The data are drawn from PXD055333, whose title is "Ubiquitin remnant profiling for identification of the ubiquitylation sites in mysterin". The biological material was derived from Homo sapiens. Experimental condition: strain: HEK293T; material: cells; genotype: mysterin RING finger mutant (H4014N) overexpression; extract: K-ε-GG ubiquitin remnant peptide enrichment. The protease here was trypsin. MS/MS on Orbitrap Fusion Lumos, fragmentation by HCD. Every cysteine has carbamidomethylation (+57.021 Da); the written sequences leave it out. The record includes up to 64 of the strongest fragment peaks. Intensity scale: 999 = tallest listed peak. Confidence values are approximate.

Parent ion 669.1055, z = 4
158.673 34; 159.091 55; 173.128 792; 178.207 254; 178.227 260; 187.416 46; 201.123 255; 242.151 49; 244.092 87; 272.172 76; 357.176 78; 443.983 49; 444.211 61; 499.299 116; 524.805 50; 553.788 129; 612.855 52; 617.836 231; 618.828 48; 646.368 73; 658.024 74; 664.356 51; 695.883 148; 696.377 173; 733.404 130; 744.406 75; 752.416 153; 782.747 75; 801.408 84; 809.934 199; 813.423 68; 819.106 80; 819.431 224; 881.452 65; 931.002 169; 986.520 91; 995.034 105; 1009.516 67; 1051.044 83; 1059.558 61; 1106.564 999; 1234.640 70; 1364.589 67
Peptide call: SLQDLQQK[GG]DIGVKPEFSFNIPR (very high)
Chemical formula: C119H189N33O37 | Matched intensity: 69% | Cleavages seen: 14 of 21 | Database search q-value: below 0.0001 | Protein: Ankyrin repeat domain-containing protein 27 (ANKRD27, Q96NW4) | Taxon: Homo sapiens | Order taken from the database: S1-L2, Q3-D4, L5-Q6, G11-V12, E15-F16, N19-I20, P21-R22
Peak annotations:
m/z 272.17: y2
m/z 499.30: y4
m/z 646.37: y5
m/z 733.40: y6
m/z 1009.52: y8
m/z 1106.56: y9
m/z 553.79: y9(2+)
m/z 1234.64: y10
m/z 617.84: y10(2+)
m/z 695.88: y12(2+)
m/z 752.42: y13(2+)
m/z 809.93: y14(2+)
m/z 931.00: y15(2+)
m/z 995.03: y16(2+)
m/z 201.12: b2
m/z 444.21: b4
m/z 813.42: b7
m/z 801.41: b20(3+)
m/z 986.52: y16-17(2+)
m/z 173.13: a2
m/z 242.15: internal LQ
m/z 244.09: internal QD
m/z 357.18: internal LQD